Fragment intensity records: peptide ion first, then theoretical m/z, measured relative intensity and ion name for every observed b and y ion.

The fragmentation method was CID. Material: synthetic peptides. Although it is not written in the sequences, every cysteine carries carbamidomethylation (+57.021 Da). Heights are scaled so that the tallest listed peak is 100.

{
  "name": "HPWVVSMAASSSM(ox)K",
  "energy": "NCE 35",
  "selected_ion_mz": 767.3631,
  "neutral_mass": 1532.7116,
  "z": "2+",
  "mz": [235.119, 294.148, 349.163, 381.180, 419.207, 421.198, 458.199, 468.212, 490.245, 520.267, 555.244, 557.268, 577.277, 619.335, 626.281, 650.307, 694.310, 697.319, 698.834, 706.367, 828.359, 837.408, 908.445, 915.391, 979.482, 1014.459, 1066.514, 1113.528, 1153.546, 1240.578, 1299.607, 1387.613, 1396.660],
  "abundance": [24, 1, 1, 2, 1, 1, 1, 3, 1, 2, 7, 2, 1, 3, 4, 2, 2, 7, 80, 1, 3, 2, 4, 15, 5, 11, 3, 16, 1, 1, 100, 2, 5],
  "ion": ["b2", "y2", "y7(2+)", "y3", "b7(2+)", "b3", "y9(2+)", "y4", "b9(2+)", "b4", "y5", "y11(2+)", "b11(2+)", "b5", "y6", "y12(2+)", "b13(2+)", "y7", "y13(2+)", "b6", "y8", "b7", "b8", "y9", "b9", "y10", "b10", "y11", "b11", "b12", "y12", "b13", "y13"]
}

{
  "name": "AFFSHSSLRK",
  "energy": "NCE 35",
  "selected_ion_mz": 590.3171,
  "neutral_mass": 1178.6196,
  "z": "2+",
  "mz": [219.113, 303.214, 339.156, 364.214, 366.181, 407.730, 416.298, 439.214, 453.213, 481.264, 503.330, 517.264, 554.799, 677.304, 727.421, 764.336, 814.453, 877.420, 961.521, 1033.521, 1108.590],
  "abundance": [19, 8, 1, 20, 10, 39, 9, 1, 12, 80, 40, 100, 44, 22, 60, 3, 64, 5, 33, 14, 1],
  "ion": ["b2", "y2", "b6(2+)", "y6(2+)", "b3", "y7(2+)", "y3", "b8(2+)", "b4", "y8(2+)", "y4", "b9(2+)", "y9(2+)", "b6", "y6", "b7", "y7", "b8", "y8", "b9", "y9"]
}

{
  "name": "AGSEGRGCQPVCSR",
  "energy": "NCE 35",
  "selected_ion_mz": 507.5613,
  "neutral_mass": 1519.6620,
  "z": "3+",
  "mz": [175.119, 211.594, 216.098, 261.129, 262.151, 308.146, 309.655, 345.140, 373.684, 388.161, 402.162, 422.182, 452.191, 453.700, 482.210, 500.717, 521.250, 550.251, 558.263, 560.261, 588.772, 615.284, 618.303, 630.266, 653.293, 673.782, 696.809, 725.320, 746.361, 775.315, 903.374, 906.392, 963.414, 1000.427, 1099.495],
  "abundance": [1, 1, 2, 1, 2, 1, 40, 4, 2, 8, 1, 18, 43, 41, 2, 2, 7, 5, 2, 3, 32, 2, 100, 3, 30, 1, 35, 12, 4, 5, 9, 1, 1, 1, 1],
  "ion": ["y1", "y3(2+)", "b3", "y4(2+)", "y2", "b7(2+)", "y5(2+)", "b4", "y6(2+)", "b8(2+)", "b5", "y3", "b9(2+)", "y7(2+)", "y8(2+)", "b10(2+)", "y4", "b11(2+)", "b6", "y9(2+)", "y10(2+)", "b7", "y5", "b12(2+)", "y11(2+)", "b13(2+)", "y12(2+)", "y13(2+)", "y6", "b8", "b9", "y7", "y8", "b10", "b11"]
}

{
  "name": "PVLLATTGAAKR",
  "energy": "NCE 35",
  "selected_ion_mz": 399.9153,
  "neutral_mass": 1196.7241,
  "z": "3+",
  "mz": [152.111, 175.119, 187.629, 197.128, 223.148, 251.658, 302.182, 303.214, 310.213, 352.706, 374.251, 388.225, 423.297, 444.767, 445.288, 494.334, 501.309, 512.313, 550.843, 595.381, 603.357, 696.429, 704.405, 753.451, 775.442, 824.488, 888.526, 895.525, 1001.610],
  "abundance": [1, 1, 1, 12, 1, 3, 4, 1, 5, 4, 3, 21, 1, 23, 23, 2, 100, 1, 12, 1, 3, 1, 2, 1, 3, 1, 1, 1, 1],
  "ion": ["y2(2+)", "y1", "y3(2+)", "b2", "y4(2+)", "y5(2+)", "y6(2+)", "y2", "b3", "y7(2+)", "y3", "y8(2+)", "b4", "y9(2+)", "y4", "b5", "y10(2+)", "b11(2+)", "y11(2+)", "b6", "y6", "b7", "y7", "b8", "y8", "b9", "y9", "b10", "y10"]
}

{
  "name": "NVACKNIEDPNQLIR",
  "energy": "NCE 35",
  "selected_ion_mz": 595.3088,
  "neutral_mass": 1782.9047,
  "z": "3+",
  "mz": [175.119, 201.147, 214.119, 265.176, 285.156, 287.144, 288.203, 322.198, 370.724, 400.708, 401.287, 428.238, 445.186, 465.229, 492.759, 522.743, 529.346, 549.301, 571.269, 573.281, 606.323, 628.290, 643.389, 670.370, 687.324, 692.320, 740.441, 748.862, 750.385, 785.904, 800.408, 805.404, 835.438, 855.468, 929.451, 984.511, 1044.478, 1097.595, 1141.531, 1211.638, 1255.574],
  "abundance": [1, 1, 6, 1, 1, 1, 1, 1, 10, 1, 2, 5, 1, 5, 1, 5, 1, 1, 1, 1, 1, 1, 1, 2, 1, 1, 9, 2, 10, 100, 1, 4, 1, 7, 2, 2, 3, 1, 1, 1, 1],
  "ion": ["y1", "y3(2+)", "b2", "y4(2+)", "b3", "b5(2+)", "y2", "y5(2+)", "y6(2+)", "b7(2+)", "y3", "y7(2+)", "b4", "b8(2+)", "y8(2+)", "b9(2+)", "y4", "y9(2+)", "b10(2+)", "b5", "y10(2+)", "b11(2+)", "y5", "y11(2+)", "b6", "b12(2+)", "y6", "b13(2+)", "y12(2+)", "y13(2+)", "b7", "b14(2+)", "y14(2+)", "y7", "b8", "y8", "b9", "y9", "b10", "y10", "b11"]
}

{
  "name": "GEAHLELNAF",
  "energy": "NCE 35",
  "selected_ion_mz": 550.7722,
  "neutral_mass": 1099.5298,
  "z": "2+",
  "mz": [166.086, 187.071, 237.123, 258.108, 319.151, 351.166, 375.693, 395.167, 422.222, 432.714, 457.740, 464.250, 468.233, 508.251, 522.261, 593.293, 637.294, 706.377, 750.378, 843.436, 864.421, 914.473, 935.458],
  "abundance": [10, 1, 10, 1, 1, 4, 1, 1, 1, 3, 1, 5, 100, 2, 1, 1, 10, 2, 13, 1, 19, 1, 33],
  "ion": ["y1", "b2", "y2", "b3", "b6(2+)", "y3", "b7(2+)", "b4", "y7(2+)", "b8(2+)", "y8(2+)", "y4", "b9(2+)", "b5", "y9(2+)", "y5", "b6", "y6", "b7", "y7", "b8", "y8", "b9"]
}

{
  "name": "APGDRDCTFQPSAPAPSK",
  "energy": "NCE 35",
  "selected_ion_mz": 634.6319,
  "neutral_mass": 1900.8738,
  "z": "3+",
  "mz": [226.119, 234.145, 249.127, 250.147, 329.182, 331.198, 341.146, 377.708, 386.656, 402.235, 437.180, 441.738, 497.247, 499.287, 510.714, 515.272, 565.796, 570.325, 574.743, 612.274, 623.269, 645.811, 657.357, 666.786, 702.304, 703.324, 750.830, 754.409, 772.304, 781.375, 786.349, 834.875, 838.888, 867.399, 873.352, 878.391, 882.468, 915.926, 1020.420, 1029.536, 1130.584, 1148.479, 1245.532, 1332.564],
  "abundance": [1, 1, 1, 1, 1, 5, 1, 25, 1, 1, 2, 3, 7, 12, 13, 1, 20, 5, 100, 3, 12, 1, 6, 1, 7, 1, 1, 89, 1, 3, 6, 1, 1, 9, 3, 1, 8, 1, 10, 1, 1, 11, 1, 1],
  "ion": ["b3", "y2", "b5(2+)", "y5(2+)", "y7(2+)", "y3", "b4", "y8(2+)", "b7(2+)", "y4", "b8(2+)", "y9(2+)", "b5", "y5", "b9(2+)", "y10(2+)", "y11(2+)", "y6", "b10(2+)", "b6", "b11(2+)", "y12(2+)", "y7", "b12(2+)", "b13(2+)", "y13(2+)", "b14(2+)", "y8", "b7", "y14(2+)", "b15(2+)", "b16(2+)", "y15(2+)", "y16(2+)", "b8", "b17(2+)", "y9", "y17(2+)", "b9", "y10", "y11", "b10", "b11", "b12"]
}